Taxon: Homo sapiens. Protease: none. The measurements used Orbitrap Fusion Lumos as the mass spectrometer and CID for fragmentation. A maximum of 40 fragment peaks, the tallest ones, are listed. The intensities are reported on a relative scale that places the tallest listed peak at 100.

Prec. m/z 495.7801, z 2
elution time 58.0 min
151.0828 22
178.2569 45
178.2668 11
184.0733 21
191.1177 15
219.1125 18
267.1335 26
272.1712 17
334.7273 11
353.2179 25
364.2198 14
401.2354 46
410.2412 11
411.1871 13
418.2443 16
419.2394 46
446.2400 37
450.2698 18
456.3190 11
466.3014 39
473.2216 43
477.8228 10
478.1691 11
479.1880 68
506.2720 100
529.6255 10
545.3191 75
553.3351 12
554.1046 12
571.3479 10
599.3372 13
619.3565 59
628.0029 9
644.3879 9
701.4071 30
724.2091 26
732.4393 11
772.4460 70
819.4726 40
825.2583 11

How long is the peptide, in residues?
Number of residues: 9.

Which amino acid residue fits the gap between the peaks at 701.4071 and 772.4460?
Taking the difference yields 71.0389, in agreement with alanine (A), residue mass 71.0371.

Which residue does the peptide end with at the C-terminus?
The residue is arginine (R).

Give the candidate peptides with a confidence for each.
FAAGVWLAR [secure]

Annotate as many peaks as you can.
{"191.12": "a2+", "219.11": "b2+", "418.24": "a5+", "446.24": "b5+", "545.32": "y4+", "644.39": "y5+", "701.41": "y6+", "772.45": "y7+"}